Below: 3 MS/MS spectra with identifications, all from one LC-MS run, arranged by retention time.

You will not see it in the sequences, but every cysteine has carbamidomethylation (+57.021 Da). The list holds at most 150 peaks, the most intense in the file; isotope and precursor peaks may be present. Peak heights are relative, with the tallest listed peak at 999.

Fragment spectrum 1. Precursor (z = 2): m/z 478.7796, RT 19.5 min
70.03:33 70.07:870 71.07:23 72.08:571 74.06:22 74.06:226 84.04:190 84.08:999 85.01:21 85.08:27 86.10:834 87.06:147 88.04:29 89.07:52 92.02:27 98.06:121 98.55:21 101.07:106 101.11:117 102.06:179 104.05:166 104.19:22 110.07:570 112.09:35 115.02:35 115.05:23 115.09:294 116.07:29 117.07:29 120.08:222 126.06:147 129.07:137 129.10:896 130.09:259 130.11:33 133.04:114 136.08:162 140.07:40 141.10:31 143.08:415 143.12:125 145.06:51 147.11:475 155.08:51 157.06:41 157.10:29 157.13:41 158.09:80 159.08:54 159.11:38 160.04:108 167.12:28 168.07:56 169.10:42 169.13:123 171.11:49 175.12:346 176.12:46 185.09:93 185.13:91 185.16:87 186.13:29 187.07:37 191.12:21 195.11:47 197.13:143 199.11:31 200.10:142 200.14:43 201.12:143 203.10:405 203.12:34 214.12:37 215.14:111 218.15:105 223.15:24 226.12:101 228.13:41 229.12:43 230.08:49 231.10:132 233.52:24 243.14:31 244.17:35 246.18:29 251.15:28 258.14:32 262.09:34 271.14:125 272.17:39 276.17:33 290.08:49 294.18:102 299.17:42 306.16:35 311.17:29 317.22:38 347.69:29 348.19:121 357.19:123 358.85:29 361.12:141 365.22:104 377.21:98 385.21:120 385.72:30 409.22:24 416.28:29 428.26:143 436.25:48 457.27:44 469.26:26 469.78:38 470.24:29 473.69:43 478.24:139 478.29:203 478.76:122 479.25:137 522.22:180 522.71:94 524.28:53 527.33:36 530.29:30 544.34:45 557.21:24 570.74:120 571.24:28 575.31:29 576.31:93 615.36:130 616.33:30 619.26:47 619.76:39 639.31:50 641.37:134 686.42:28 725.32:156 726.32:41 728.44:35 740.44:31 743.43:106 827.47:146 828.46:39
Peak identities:
y1 147.11
y2 246.18
y3 317.22
y4 416.28
y6 544.34
y8 686.42
y9 743.43
b2 143.08
b3 214.12
b4 271.14
b7 470.24
y1-H2O 129.10
y1-NH3 130.09
y6-NH3 527.33
a2 115.09
a3 186.13
p-H2O++ 469.78
immonium V 72.08
immonium K-NH3 84.08
immonium K 101.11
immonium K-NH3 13C 85.08
y1-H2O 13C 130.11
Call: AAAGAAGAVAVK
Conf.: 0.95
Modifications: none; Error: -0.5 ppm; Measured neutral mass: 955.545 Da; Stretches of unproven order: none

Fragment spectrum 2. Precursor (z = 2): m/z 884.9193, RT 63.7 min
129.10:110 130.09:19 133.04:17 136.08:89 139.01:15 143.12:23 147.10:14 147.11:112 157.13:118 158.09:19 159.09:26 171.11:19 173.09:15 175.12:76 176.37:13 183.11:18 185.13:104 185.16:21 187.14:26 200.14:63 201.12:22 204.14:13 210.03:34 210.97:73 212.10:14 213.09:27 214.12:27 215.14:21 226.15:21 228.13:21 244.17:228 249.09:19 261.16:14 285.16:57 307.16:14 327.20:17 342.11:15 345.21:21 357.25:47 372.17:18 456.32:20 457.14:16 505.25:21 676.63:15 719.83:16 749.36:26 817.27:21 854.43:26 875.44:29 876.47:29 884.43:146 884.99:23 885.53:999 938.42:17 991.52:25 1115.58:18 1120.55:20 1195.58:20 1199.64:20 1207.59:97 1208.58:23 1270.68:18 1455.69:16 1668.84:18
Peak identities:
y1 147.11
y2 244.17
y3 357.25
y4 456.32
y8 876.47
y9 991.52
y10 1120.55
y11 1207.59
y13 1455.69
b2 185.13
y1-H2O 129.10
y1-NH3 130.09
y2-H2O 226.15
y13-NH3++ 719.83
a2 157.13
Call: AIETM[Oxidation]SEDGTFDVLPK
Conf.: 0.99
Modifications: oxidation on M5; Error: +0.2 ppm; Measured neutral mass: 1767.824 Da; Stretches of unproven order: A1-I2, T4-M5, G9-D12

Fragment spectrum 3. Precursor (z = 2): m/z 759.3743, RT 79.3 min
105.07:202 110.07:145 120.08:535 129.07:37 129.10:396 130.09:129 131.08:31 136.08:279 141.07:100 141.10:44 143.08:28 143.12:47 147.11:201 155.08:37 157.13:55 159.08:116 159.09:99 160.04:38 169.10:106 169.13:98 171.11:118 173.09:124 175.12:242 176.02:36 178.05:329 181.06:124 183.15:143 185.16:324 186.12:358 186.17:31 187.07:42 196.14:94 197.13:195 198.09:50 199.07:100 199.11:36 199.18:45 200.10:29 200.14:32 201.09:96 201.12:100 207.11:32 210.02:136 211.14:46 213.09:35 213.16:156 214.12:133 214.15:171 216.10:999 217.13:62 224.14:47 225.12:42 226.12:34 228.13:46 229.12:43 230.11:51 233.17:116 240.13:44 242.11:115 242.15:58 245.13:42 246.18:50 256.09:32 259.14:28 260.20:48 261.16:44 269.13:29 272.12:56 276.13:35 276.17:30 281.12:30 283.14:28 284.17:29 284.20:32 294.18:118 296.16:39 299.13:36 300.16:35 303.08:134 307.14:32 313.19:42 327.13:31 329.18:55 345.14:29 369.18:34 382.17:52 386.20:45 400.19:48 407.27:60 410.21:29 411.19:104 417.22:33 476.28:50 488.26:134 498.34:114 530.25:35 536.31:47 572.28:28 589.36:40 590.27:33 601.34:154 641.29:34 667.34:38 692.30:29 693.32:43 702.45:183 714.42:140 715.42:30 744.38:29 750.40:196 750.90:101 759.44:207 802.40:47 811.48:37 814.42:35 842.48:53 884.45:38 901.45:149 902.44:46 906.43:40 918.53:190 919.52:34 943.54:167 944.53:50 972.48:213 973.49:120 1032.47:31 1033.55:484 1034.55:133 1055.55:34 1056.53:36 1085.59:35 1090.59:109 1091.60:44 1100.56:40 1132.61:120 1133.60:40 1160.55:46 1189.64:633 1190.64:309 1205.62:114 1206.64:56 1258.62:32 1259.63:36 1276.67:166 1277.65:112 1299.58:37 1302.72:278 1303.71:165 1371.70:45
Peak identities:
y1 147.11
y2 294.18
y3 407.27
y4 536.31
y5 667.34
y6 814.42
y7 901.45
y8 972.48
y11 1258.62
b2 159.08
y1-H2O 129.10
y1-NH3 130.09
y2-H2O 276.17
b2-H2O 141.07
b3-H2O 242.11
b4-H2O 299.13
b5-H2O 400.19
a2 131.08
immonium F 120.08
y7 13C 902.44
y8 13C 973.49
Call: GTTGTQASFMELFK
Conf.: 0.90
Modifications: none; Error: +7.2 ppm; Measured neutral mass: 1516.734 Da; Stretches of unproven order: G1-T2, G4-Q6

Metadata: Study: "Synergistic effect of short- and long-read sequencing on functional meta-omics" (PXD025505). Experimental condition: organism: human gut metagenome; material: feces; clinical group: healthy; extract: protein fraction from sequential DNA/RNA/protein extraction, in-gel tryptic digest. The proteins were cleaved with trypsin. Mass spectrometer: Q Exactive HF.